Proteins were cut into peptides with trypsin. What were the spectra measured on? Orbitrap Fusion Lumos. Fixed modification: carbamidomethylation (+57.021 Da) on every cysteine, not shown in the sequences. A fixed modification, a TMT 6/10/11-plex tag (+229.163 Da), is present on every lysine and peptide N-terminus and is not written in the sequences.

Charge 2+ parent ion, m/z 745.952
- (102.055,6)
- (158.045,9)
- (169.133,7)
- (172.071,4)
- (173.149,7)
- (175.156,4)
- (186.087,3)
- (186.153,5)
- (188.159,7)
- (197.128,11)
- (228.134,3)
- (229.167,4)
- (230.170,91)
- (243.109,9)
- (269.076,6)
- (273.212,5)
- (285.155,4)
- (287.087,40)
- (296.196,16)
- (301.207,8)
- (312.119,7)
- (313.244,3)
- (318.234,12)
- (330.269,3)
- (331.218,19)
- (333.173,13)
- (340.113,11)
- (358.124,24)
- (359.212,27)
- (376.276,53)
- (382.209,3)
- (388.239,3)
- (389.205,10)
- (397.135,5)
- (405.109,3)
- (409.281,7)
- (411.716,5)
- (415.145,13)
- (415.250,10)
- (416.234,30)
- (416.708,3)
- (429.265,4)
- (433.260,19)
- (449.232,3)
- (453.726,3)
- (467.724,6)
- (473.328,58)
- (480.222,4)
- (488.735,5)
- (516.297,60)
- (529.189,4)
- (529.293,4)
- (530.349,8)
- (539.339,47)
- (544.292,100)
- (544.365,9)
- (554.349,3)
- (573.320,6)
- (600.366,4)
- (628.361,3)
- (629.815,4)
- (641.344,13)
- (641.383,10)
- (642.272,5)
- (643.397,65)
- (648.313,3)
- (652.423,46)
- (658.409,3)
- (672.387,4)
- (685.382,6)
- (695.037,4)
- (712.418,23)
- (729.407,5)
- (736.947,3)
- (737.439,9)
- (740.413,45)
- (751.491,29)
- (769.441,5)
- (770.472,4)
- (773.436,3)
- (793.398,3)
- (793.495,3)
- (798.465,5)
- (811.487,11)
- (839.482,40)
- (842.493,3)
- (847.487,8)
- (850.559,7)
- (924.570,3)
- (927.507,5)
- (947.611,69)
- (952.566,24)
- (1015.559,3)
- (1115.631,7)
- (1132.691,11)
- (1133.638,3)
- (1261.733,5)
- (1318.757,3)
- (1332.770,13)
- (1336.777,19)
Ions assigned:
b(3) 544.29
intact tag 230.17
y(6) 947.61
a(3) 516.30
y(1) 376.28
y(2) 539.34
y(3) 652.42
b(5) 740.41
b(6) 839.48
b(2) 416.23
y(4) 751.49
b(1) 359.21
b(7) 952.57
a(5) 712.42
a(1) 331.22
int PVV 296.20
b(4) 641.34
y(8) 1132.69
a(6) 811.49
int PV 197.13
precursor-NH3(2+) 737.44
int PVVL 409.28
int PV-CO 169.13
y(5) 850.56
b(8) 1115.63
imm. E 102.06
a(7) 924.57
precursor-H2O(2+) 736.95
int GQ 186.09
a(2) 388.24
int GQPV 382.21
Match: EGQPVVLYK
Confidence: 0.99
Mods: only the fixed ones; Monoisotopic mass: 1489.8910 Da; Intensity explained: 59%; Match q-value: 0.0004